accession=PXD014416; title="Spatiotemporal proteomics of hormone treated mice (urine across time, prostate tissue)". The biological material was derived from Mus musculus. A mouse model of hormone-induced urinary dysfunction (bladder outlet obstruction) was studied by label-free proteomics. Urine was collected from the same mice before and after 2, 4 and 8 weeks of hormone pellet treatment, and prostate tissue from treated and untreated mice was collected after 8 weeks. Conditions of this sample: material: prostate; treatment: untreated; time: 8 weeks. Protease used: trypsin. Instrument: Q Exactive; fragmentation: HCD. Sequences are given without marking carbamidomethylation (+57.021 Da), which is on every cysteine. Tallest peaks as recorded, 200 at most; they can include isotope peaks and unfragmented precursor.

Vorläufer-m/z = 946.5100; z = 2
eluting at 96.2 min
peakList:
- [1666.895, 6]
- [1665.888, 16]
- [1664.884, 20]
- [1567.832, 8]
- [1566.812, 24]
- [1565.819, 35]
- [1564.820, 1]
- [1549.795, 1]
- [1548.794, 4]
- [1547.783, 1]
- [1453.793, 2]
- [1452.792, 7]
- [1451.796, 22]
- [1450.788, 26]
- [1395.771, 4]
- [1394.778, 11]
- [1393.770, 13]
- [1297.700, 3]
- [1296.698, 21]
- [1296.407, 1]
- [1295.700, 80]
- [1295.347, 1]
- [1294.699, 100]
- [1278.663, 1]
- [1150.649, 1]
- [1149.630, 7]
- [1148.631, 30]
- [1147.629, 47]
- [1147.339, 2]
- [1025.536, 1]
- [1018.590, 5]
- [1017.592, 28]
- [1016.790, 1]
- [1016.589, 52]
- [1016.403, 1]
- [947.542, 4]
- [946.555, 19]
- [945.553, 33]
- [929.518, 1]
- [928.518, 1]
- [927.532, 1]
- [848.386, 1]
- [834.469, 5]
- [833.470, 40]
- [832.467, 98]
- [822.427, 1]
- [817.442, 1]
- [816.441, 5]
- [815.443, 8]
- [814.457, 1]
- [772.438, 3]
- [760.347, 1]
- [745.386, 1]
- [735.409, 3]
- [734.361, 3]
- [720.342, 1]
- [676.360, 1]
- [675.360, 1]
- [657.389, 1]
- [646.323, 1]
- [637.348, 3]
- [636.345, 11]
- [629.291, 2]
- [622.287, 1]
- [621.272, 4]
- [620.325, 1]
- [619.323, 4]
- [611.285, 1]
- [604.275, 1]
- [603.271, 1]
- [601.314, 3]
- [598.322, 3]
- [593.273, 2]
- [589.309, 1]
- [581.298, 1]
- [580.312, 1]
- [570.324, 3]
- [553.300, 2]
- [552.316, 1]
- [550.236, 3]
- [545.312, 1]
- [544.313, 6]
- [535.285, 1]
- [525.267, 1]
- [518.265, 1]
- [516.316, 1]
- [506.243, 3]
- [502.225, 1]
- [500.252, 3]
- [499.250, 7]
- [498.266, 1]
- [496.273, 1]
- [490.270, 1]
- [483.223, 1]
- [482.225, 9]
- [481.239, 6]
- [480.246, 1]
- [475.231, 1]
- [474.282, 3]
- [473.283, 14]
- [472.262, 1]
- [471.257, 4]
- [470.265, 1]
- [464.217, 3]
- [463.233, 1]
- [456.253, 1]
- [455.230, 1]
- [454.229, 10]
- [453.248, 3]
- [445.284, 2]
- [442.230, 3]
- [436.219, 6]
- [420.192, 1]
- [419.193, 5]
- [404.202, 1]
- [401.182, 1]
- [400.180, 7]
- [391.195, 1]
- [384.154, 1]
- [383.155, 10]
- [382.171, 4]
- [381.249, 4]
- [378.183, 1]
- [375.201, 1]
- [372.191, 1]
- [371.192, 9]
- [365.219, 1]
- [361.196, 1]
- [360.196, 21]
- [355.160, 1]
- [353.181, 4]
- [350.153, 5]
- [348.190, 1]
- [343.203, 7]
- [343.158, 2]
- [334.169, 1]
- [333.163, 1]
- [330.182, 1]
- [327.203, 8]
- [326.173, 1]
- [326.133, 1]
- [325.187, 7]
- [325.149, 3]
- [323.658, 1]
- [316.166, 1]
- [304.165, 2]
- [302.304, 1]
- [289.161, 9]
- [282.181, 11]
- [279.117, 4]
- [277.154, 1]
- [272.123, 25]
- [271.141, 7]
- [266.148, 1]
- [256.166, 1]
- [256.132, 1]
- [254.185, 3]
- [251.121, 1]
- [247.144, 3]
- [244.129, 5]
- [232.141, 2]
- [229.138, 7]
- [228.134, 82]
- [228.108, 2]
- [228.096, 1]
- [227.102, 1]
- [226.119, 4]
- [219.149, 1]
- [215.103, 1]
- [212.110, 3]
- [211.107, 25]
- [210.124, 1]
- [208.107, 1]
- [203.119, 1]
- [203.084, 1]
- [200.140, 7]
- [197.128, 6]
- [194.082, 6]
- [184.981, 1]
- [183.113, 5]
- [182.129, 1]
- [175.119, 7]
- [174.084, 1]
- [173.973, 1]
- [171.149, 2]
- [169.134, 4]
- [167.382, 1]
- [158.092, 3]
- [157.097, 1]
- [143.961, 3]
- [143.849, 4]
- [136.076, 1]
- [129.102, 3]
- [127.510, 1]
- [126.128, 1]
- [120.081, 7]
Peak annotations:
175.119  y1
232.141  y2
289.161  y3
360.196  y4
473.283  y5
636.345  y6
735.409  y7
832.467  y8
1016.589  y10
1147.629  y11
1294.699  y12
1393.770  y13
1450.788  y14
1565.819  y15
1664.884  y16
228.134  b2
327.203  b3
442.230  b4
499.250  b5
598.322  b6
745.386  b7
158.092  y1-NH3
456.253  y5-NH3
619.323  y6-NH3
815.443  y8-NH3
928.518  y9-NH3
1548.794  y15-NH3
210.124  b2-H2O
211.107  b2-NH3
481.239  b5-H2O
482.225  b5-NH3
580.312  b6-H2O
581.298  b6-NH3
200.140  a2
471.257  a5
570.324  a6
129.102  int(GV-CO)
157.097  int(GV)
169.134  int(PV-CO)
197.128  int(PV)
203.084  int(MA)
215.103  int(VN(+0.98))
219.149  int(VF-CO)
247.144  int(VF)
251.121  int(FM-CO)
272.123  int(VN(+0.98)G)
277.154  int(YL)
279.117  int(FM)
282.181  int(ALP)
304.165  int(GVF)
343.158  int(QVN(+0.98))
348.190  int(YLA)
350.153  int(FMA)
371.192  int(VN(+0.98)GV)
378.183  int(VFM)
381.249  int(ALPV)
400.180  int(QVN(+0.98)G)
419.193  int(N(+0.98)GVF)
544.313  int(PVYLA)
120.081  imm. F
136.076  imm. Y
212.110  b2-NH3+i
229.138  b2+i
361.196  y4+i
401.182  int(QVN(+0.98)G)+i
420.192  int(N(+0.98)GVF)+i
472.262  a5+i
474.282  y5+i
483.223  b5-NH3+i
500.252  b5+i
545.312  int(PVYLA)+i
620.325  y6-NH3+i
637.348  y6+i
816.441  y8-NH3+i
817.442  y8-NH3+2i
833.470  y8+i
834.469  y8+2i
929.518  y9-NH3+i
1017.592  y10+i
1018.590  y10+2i
1148.631  y11+i
1149.630  y11+2i
1295.700  y12+i
1296.698  y12+2i
1297.700  y12+3i
1394.778  y13+i
1395.771  y13+2i
1451.796  y14+i
1452.792  y14+2i
1453.793  y14+3i
1549.795  y15-NH3+i
1566.812  y15+i
1665.888  y16+i
1666.895  y16+2i
Suggested sequence: VQVN(+0.98)GVFMALPVYLAGGR (very strong, 99%)
Mods: deamidation on N4; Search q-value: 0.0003; Protein match: Mucin-2 (Fcgbpl1, E9PVG8); Stretches of unproven order: V1-Q2, A9-L10